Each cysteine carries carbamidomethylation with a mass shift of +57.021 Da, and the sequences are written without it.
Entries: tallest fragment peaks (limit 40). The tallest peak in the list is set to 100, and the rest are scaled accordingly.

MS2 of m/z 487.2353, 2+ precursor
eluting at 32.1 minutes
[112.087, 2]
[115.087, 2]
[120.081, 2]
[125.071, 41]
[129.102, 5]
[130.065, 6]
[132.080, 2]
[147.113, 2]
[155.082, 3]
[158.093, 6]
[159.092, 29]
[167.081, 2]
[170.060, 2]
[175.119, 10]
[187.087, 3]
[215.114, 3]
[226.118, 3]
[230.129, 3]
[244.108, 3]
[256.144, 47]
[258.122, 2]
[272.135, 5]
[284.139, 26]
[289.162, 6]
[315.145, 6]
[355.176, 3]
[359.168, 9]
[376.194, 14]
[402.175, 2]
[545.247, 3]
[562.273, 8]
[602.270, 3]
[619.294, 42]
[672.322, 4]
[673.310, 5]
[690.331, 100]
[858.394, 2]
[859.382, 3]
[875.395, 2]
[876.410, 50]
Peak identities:
| m/z | ion |
|---|---|
| 175.119 | y(1) +R |
| 289.162 | y(3) +GG |
| 376.194 | y(4) +S |
| 562.273 | y(5) +W |
| 619.294 | y(6) +G |
| 690.331 | y(7) +A |
| 876.410 | y(8) +W |
| 284.139 | b(2) +PW |
| 355.176 | b(3) +A |
| 158.093 | y(1)-NH3 |
| 215.114 | y(2)-NH3 |
| 272.135 | y(3)-NH3 |
| 359.168 | y(4)-NH3 |
| 545.247 | y(5)-NH3 |
| 602.270 | y(6)-NH3 |
| 672.322 | y(7)-H2O |
| 673.310 | y(7)-NH3 |
| 858.394 | y(8)-H2O |
| 859.382 | y(8)-NH3 |
| 256.144 | a(2) |
| 230.129 | WA-CO internal |
| 244.108 | GW internal |
| 258.122 | WA internal |
| 315.145 | WAG internal |
| 402.175 | AGWS internal |
| 112.087 | imm(R-NH3) |
| 159.092 | imm(W) |
Peptide call: PWAGWSGGR
P(correct): 0.99
Modifications: none | Calculated mass: 972.4566 Da | Precursor mass error: -0.6 ppm | Intensity explained: 84% | Bonds covered: 7 of 8 | Order taken from the database: none

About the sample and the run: The sample: run type: standard. The spectra were recorded with HCD fragmentation. Origin: chemical peptide synthesis.